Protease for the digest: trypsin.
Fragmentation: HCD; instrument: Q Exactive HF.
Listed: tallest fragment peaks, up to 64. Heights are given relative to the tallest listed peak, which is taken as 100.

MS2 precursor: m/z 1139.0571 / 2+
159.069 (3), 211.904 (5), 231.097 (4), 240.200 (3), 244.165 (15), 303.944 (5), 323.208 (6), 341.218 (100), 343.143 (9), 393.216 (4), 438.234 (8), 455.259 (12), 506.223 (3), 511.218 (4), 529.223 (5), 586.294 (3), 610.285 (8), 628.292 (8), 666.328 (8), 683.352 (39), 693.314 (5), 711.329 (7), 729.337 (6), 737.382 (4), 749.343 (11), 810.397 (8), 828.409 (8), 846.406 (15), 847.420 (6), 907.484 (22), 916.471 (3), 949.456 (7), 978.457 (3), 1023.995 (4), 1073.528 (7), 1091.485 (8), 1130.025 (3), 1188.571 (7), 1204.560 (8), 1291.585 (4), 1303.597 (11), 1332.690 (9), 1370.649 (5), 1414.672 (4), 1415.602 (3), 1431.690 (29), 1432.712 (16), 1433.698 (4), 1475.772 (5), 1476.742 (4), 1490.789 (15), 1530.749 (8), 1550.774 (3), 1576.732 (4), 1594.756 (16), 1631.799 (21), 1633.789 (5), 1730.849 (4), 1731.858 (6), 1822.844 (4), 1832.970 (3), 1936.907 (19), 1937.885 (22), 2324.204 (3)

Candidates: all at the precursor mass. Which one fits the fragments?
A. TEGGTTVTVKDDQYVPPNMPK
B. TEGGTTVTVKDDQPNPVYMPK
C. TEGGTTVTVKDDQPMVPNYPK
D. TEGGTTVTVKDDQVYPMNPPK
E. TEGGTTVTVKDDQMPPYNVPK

D. Count the b and y ions that match: 16 for A, 13 for B, 13 for C, 20 for D and 13 for E.

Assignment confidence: 0.99
Assigned peaks:
244.165: y(2)
341.218: y(3)
455.259: y(4)
586.294: y(5)
683.352: y(6)
1073.528: y(9)
1188.571: y(10)
1303.597: y(11)
1530.749: y(13)
1631.799: y(14)
1730.849: y(15)
916.471: y(16)(2+)
1023.995: y(19)(2+)
231.097: b(2)
846.406: b(9)
1204.560: b(12)
1431.690: b(14)
1594.756: b(15)
1822.844: b(17)
1936.907: b(18)
323.208: y(3)-H2O
438.234: y(4)-NH3
666.328: y(6)-NH3
529.223: b(6)-H2O
628.292: b(7)-H2O
729.337: b(8)-H2O
828.409: b(9)-H2O
1414.672: b(14)-NH3
1576.732: b(15)-H2O
343.143: PMN internal
506.223: DQVY internal
1731.858: y(15) iso1